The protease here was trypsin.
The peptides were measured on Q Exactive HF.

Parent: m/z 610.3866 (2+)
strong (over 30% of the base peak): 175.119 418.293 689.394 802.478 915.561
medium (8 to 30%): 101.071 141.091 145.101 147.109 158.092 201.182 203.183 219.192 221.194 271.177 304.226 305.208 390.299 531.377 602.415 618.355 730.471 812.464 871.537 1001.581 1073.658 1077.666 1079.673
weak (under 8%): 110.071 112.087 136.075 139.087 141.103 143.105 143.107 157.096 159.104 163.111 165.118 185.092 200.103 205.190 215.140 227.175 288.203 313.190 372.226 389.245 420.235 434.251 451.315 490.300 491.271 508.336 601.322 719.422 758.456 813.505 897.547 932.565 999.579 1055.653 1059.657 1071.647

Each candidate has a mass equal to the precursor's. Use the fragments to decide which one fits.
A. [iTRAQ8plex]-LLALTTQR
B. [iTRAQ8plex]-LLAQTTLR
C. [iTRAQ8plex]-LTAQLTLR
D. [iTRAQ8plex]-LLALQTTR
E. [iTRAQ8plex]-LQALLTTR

[iTRAQ8plex]-LLAQTTLR, listed as B. Matching the b and y ions to the spectrum gives 7 for A, 12 for B, 6 for C, 7 for D and 5 for E.

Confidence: high
Annotated peaks:
175.119,y1+
288.203,y2+
389.245,y3+
490.300,y4+
618.355,y5+
689.394,y6+
802.478,y7+
418.293,b1+
531.377,b2+
602.415,b3+
730.471,b4+
932.565,b6+
158.092,y1-NH3+
271.177,y2-NH3+
372.226,y3-NH3+
601.322,y5-NH3+
813.505,b5-H2O+
915.561,b6-NH3+
390.299,a1+
200.103,int(AQ)
215.140,int(TL)
101.071,immonium Q
112.087,immonium R-NH3